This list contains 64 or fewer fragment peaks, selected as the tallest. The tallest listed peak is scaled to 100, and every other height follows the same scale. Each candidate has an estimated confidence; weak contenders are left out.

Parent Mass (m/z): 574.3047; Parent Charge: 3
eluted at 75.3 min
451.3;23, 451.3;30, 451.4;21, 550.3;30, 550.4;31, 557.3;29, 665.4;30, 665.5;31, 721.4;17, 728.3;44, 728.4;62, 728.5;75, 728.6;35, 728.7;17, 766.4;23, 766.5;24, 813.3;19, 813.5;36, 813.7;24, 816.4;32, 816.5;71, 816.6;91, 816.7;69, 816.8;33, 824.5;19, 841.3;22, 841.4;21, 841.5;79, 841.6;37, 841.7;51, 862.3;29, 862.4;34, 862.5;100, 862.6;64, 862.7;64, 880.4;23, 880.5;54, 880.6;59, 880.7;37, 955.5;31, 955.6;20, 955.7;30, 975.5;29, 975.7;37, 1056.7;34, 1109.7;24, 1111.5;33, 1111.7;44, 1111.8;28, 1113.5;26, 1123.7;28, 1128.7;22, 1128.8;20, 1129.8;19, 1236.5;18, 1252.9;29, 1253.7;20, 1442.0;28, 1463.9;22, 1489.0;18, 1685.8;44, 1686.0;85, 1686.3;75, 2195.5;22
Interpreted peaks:
* 451.3 = y_3
* 550.4 = y_4
* 665.5 = y_5
* 766.5 = y_6
* 880.6 = y_7
* 728.5 = b_6
* 841.5 = b_7
* 955.5 = b_8
* 1056.7 = b_9
* 1252.9 = b_11-18
* 1253.7 = b_11-18 M+1
Candidates, best first:
#1 ITHYNVLNTDVYLR (90%)
Chemical formula: C78H121N21O23
Bonds covered: 6 of 13
Protein: Lysine--tRNA ligase (lysS, Q6MUG2)
Location: 219-232

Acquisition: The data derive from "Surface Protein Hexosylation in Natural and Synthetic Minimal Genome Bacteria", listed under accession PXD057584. The study covers Mycoplasmoides genitalium G37 and Mycoplasma mycoides subsp. capri str. GM12. The sample: strain: JCVI-Syn3A; material: membrane-enriched cell fraction; genotype: synthetic minimal genome; medium: SP4 medium with 3 mg/mL maltose; time: stationary phase; extract: trypsin/Lys-C digest, C18 cleanup. The proteins had been digested by trypsin. Instrument for these spectra: LTQ Orbitrap Velos Pro. MS2 resolution: low (0.5 m/z tolerance).